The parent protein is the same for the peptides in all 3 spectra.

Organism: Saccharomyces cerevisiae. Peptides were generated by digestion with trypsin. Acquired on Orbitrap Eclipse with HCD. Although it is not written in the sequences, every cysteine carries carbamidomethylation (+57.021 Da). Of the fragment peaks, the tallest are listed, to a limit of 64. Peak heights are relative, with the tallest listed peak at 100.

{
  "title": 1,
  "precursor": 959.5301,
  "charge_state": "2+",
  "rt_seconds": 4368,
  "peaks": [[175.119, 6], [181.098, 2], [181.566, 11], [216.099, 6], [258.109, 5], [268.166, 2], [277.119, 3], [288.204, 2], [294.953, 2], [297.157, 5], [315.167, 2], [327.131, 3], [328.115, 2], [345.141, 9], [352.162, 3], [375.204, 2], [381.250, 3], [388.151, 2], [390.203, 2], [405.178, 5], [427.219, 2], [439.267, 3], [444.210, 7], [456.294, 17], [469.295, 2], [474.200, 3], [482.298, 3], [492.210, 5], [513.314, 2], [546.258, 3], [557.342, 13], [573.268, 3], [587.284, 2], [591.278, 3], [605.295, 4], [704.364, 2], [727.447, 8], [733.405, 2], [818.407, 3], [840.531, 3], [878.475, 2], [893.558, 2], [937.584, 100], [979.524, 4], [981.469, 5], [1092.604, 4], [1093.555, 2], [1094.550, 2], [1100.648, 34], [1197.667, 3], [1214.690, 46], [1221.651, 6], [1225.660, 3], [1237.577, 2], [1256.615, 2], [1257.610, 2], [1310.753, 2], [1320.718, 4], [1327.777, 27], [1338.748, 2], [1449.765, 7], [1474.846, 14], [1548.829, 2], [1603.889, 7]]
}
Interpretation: VSQEFLNYPIK(+42.01)TPLAR [high]
What each peak is:
mz,ion
175.12,y1
216.10,internal-SQ
258.11,internal-QE
277.12,internal-EF
297.16,b3-H2O
315.17,b3
327.13,internal-SQE-H2O
345.14,internal-SQE
375.20,internal-FLN
381.25,internal-PIK(+42.01)
390.20,internal-EFL
405.18,internal-QEF
439.27,y4-NH3
444.21,b4
456.29,y4
469.30,y8(2+)
482.30,internal-PIK(+42.01)T
492.21,internal-SQEF
557.34,y5
573.27,b5-H2O
591.28,b5
704.36,b6
727.45,y6
818.41,b7
840.53,y7
937.58,y8
981.47,b8
1100.65,y9
1197.67,y10-NH3
1214.69,y10
1310.75,y11-NH3
1327.78,y11
1474.85,y12
1603.89,y13

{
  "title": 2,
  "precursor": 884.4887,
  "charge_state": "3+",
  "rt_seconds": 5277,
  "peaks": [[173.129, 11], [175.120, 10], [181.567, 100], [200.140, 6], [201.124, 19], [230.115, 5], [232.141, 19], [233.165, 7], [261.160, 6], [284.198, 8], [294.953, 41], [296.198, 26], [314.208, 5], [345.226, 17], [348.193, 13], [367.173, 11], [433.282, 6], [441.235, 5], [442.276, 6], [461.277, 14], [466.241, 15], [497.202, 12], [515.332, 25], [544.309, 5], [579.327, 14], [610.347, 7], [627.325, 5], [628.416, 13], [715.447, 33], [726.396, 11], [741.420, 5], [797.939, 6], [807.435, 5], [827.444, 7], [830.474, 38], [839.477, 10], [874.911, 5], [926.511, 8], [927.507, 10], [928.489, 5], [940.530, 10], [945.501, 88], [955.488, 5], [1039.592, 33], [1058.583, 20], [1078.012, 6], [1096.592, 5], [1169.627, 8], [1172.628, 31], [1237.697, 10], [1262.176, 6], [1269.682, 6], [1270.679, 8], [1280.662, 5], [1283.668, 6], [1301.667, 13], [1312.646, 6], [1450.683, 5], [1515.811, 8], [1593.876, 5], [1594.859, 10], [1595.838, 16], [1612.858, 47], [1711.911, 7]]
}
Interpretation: ISLFLTQHVPTLENLDDSIK(+42.01)IGR [high]
What each peak is:
mz,ion
173.13,a2
175.12,y1
201.12,b2
230.12,internal-TQ
232.14,y2
233.17,internal-LF-CO
261.16,internal-LF
284.20,internal-IK(+42.01)
296.20,b3-H2O
314.21,b3
345.23,y3
348.19,internal-SLF
367.17,internal-TQH
433.28,a4
441.24,internal-PTLE
461.28,b4
466.24,internal-TQHV
515.33,y4
610.35,b11-H2O(2+)
628.42,y5
715.45,y6
830.47,y7
940.53,b8
945.50,y8
1039.59,b9
1058.58,y9
1169.63,y20(2+)
1172.63,y10
1237.70,b11
1269.68,y22(2+)
1283.67,y11-H2O
1301.67,y11
1515.81,y13
1593.88,b14
1594.86,y14-H2O
1595.84,y14-NH3
1612.86,y14
1711.91,y15

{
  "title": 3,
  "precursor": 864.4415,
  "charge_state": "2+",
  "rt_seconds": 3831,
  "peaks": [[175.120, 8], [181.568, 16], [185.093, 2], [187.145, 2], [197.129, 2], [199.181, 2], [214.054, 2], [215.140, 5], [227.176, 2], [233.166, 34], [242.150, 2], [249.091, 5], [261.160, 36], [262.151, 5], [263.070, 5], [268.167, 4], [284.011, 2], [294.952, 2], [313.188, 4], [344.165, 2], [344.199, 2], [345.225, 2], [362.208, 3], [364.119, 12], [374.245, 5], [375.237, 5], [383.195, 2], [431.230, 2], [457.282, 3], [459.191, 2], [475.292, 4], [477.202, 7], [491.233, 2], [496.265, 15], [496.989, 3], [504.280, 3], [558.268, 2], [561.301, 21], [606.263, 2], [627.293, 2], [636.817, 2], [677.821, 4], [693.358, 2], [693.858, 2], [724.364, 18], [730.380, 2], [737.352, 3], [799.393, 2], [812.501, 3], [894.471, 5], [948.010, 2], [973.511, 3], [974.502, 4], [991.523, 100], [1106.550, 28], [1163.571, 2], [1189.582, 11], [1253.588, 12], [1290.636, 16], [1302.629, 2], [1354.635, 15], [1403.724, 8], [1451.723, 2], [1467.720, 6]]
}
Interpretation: LFLTM(+15.99)DPK(+42.01)YGELSR [high]
What each peak is:
mz,ion
175.12,y1
187.15,internal-LT-CO
197.13,internal-LT-H2O
215.14,internal-LT
233.17,a2
249.09,internal-TM(+15.99)
261.16,b2
262.15,y2
263.07,internal-M(+15.99)D
268.17,internal-PK(+42.01)
344.20,internal-FLT-H2O
362.21,internal-FLT
364.12,internal-TM(+15.99)D
374.25,b3
375.24,y3
383.20,internal-DPK(+42.01)
431.23,internal-PK(+42.01)Y
457.28,b4-H2O
475.29,b4
477.20,internal-LTM(+15.99)D
496.27,y8(2+)
504.28,y4
561.30,y5
627.29,y10(2+)
677.82,y11(2+)
724.36,y6
730.38,internal-PK(+42.01)YGEL
737.35,b6
894.47,y7
973.51,y8-H2O
974.50,y8-NH3
991.52,y8
1106.55,y9
1189.58,y10-CH4SO
1253.59,y10
1290.64,y11-CH4SO
1354.64,y11
1403.72,y12-CH4SO
1467.72,y12

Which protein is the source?
Midasin (MDN1, Q12019).